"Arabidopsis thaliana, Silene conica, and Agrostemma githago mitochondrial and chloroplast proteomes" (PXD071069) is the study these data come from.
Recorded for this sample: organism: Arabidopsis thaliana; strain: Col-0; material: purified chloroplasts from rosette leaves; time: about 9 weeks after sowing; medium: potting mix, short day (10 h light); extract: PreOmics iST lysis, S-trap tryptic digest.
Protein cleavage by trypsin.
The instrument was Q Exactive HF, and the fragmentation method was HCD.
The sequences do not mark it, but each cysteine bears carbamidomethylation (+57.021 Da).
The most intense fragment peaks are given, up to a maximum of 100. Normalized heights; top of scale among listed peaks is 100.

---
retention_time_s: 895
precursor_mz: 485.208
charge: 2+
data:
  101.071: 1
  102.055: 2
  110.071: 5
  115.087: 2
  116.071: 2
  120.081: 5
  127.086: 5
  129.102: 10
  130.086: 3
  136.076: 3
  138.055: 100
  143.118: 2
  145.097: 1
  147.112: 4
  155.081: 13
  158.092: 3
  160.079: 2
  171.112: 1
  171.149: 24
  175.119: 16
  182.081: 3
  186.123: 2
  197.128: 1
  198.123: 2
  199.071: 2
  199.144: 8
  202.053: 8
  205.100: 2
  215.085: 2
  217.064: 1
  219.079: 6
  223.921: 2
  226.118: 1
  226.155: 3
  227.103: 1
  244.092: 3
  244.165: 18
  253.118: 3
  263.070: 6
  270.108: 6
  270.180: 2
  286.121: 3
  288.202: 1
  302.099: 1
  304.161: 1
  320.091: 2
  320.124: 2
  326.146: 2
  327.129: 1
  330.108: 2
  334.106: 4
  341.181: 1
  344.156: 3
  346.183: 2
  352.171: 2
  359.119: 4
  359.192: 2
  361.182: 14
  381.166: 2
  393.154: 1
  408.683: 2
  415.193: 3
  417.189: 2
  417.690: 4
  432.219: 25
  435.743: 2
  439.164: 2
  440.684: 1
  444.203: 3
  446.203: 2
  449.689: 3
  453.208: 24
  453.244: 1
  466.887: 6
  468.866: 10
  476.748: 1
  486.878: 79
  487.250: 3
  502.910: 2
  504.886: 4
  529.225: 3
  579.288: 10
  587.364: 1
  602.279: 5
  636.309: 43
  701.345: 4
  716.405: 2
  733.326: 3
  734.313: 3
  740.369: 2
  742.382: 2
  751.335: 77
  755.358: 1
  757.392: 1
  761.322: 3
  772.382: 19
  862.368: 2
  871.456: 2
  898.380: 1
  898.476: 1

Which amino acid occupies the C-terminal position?
R, arginine.

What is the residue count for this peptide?
Length: 9 residues.

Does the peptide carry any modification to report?
Yep: oxidation on M2.

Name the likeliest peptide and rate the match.
AM(ox)DGFAGER, probability 99%

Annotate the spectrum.
175.119 = y1; 304.161 = y2; 361.182 = y3; 432.219 = y4; 579.288 = y5; 636.309 = y6; 751.335 = y7; 449.689 = y8(2+); 219.079 = b2; 334.106 = b3; 158.092 = y1-NH3; 344.156 = y3-NH3; 415.193 = y4-NH3; 733.326 = y7-H2O; 734.313 = y7-NH3; 417.690 = y8-CH4SO(2+); 440.684 = y8-H2O(2+); 155.081 = b2-CH4SO; 270.108 = b3-CH4SO; 327.129 = b4-CH4SO; 453.208 = precursor-CH4SO(2+); 320.091 = int. M(ox)DG; 320.124 = int. DGF; 102.055 = Imm-E; 120.081 = Imm-F

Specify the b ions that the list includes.
b2 and b3.

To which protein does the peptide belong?
At1g50450/F11F12_20 (At1g50450, Q94BZ0, Arabidopsis thaliana), residues 322 to 330; it is shared, with other genes numbering 2.

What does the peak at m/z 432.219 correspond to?
m/z 432.219 corresponds to y4, i.e. the last 4 residues (AGER), charge 1+.